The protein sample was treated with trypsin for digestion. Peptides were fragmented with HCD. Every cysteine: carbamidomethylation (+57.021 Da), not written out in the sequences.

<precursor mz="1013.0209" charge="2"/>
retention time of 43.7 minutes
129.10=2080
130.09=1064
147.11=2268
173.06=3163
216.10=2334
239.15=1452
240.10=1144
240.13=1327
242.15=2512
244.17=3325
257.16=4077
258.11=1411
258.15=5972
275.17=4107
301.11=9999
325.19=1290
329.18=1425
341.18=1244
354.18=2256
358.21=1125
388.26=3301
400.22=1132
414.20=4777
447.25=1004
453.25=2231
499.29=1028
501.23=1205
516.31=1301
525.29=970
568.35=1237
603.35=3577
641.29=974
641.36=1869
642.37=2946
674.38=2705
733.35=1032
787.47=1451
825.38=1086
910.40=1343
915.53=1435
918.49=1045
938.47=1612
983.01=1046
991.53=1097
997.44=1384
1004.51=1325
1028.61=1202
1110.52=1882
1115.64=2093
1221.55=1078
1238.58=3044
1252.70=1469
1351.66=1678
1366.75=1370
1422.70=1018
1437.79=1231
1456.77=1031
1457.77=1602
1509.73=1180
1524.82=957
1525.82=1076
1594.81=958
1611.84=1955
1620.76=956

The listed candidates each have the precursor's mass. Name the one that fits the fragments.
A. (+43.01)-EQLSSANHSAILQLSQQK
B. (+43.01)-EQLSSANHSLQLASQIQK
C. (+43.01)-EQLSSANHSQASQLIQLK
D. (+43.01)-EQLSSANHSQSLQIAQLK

Which one? B, (+43.01)-EQLSSANHSLQLASQIQK. For the b and y ions, the match counts are 17 for A, 26 for B, 15 for C and 15 for D.

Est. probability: 99%
Peak identities: 147.11 [y1]; 275.17 [y2]; 388.26 [y3]; 516.31 [y4]; 603.35 [y5]; 674.38 [y6]; 787.47 [y7]; 915.53 [y8]; 1028.61 [y9]; 1115.64 [y10]; 1252.70 [y11]; 1366.75 [y12]; 1437.79 [y13]; 1524.82 [y14]; 1611.84 [y15]; 173.06 [b1]; 301.11 [b2]; 414.20 [b3]; 501.23 [b4]; 910.40 [b8]; 997.44 [b9]; 1110.52 [b10]; 1238.58 [b11]; 1351.66 [b12]; 1422.70 [b13]; 1509.73 [b14]; 129.10 [y1-H2O]; 130.09 [y1-NH3]; 257.16 [y2-H2O]; 258.15 [y2-NH3]; 499.29 [y4-NH3]; 1594.81 [y15-NH3]; 918.49 [y17-NH3++]; 641.29 [b6-H2O]; 1221.55 [b11-NH3]; 1620.76 [b15-NH3]; 1004.51 [parent-NH3++]; 216.10 [internal-SQ]; 242.15 [internal-QL]; 329.18 [internal-QLS]; 400.22 [internal-QLAS]; 1525.82 [y14 M+1]